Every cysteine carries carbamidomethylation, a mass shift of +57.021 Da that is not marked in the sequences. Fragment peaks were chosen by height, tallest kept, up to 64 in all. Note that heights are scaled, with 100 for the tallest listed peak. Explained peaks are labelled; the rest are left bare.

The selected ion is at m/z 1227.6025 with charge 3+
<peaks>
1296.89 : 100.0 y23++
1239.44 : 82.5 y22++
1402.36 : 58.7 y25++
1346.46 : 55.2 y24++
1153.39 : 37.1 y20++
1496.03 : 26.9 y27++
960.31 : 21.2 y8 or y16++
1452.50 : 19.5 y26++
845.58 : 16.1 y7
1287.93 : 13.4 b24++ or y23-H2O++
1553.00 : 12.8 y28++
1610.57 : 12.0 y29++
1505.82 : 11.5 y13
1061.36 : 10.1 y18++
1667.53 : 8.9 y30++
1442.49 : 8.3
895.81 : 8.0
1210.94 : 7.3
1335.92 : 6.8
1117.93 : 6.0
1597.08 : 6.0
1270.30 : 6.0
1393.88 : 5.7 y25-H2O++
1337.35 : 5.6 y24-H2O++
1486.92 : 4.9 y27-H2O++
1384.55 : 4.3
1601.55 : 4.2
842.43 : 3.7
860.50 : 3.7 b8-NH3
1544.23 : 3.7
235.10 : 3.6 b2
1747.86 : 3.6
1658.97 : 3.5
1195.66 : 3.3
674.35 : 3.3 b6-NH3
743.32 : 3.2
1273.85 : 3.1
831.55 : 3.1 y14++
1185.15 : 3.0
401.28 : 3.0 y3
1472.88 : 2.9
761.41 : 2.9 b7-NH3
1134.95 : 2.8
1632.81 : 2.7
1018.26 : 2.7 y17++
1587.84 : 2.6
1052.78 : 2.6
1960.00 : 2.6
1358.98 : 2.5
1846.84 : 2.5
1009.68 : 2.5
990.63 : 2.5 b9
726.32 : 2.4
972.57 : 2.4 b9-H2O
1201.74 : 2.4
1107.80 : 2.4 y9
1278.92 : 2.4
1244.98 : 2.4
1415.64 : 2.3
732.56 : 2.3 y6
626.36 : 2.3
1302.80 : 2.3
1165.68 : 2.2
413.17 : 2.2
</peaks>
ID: YALNNDSVLVNGDAISDEQ[Deamidated]RPIGMFDILAFPER
Est. probability: 0.55
Other possibilities: YALNNDSVLVN[Deamidated]GDAISDEQRPIGMFDILAFPER, probability 0.30
Observed mass: 3679.786 Da

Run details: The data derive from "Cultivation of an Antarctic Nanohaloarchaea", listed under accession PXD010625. Recorded for this sample: run type: fraction series; organism: Candidatus Nanohaloarchaeum antarcticus with Halorubrum lacusprofundi (enrichment co-culture); material: cells (whole cell protein extract); extract: SDS-PAGE gel slice, in-gel trypsin digest; fraction: gel slice below 52 kDa. Enzyme used for proteolysis: trypsin. Spectrometer: Orbitrap Fusion Lumos. Expect fragment mass errors of up to 0.5 m/z.